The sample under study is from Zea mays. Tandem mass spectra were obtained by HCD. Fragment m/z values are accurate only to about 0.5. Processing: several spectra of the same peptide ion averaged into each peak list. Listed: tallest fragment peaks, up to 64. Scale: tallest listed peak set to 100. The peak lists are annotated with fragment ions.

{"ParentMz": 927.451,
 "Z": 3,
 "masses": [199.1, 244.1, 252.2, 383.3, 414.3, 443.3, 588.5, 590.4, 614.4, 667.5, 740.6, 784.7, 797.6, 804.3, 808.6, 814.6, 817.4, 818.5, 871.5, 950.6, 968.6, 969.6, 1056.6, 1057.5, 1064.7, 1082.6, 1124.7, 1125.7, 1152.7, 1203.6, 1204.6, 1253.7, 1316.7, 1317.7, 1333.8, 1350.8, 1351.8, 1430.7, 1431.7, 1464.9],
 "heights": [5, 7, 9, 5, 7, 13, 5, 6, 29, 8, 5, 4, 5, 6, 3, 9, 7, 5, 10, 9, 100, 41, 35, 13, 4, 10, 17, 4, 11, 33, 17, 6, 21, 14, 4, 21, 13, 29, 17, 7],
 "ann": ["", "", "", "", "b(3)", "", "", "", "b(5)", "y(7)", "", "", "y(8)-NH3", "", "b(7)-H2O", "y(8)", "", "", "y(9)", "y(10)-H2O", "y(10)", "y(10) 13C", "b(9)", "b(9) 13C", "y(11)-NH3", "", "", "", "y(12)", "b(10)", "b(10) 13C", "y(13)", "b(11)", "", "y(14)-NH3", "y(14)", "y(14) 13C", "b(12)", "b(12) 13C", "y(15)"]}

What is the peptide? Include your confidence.
1) RQESIPDDDFINPTALPGFSSSSATK (prob. 0.99)

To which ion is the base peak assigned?
That's y(10) at m/z 968.6, in other words the last 10 residues (PGFSSSSATK), charge 1+.

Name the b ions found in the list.
b3, b5, b9, b10, b11 and b12.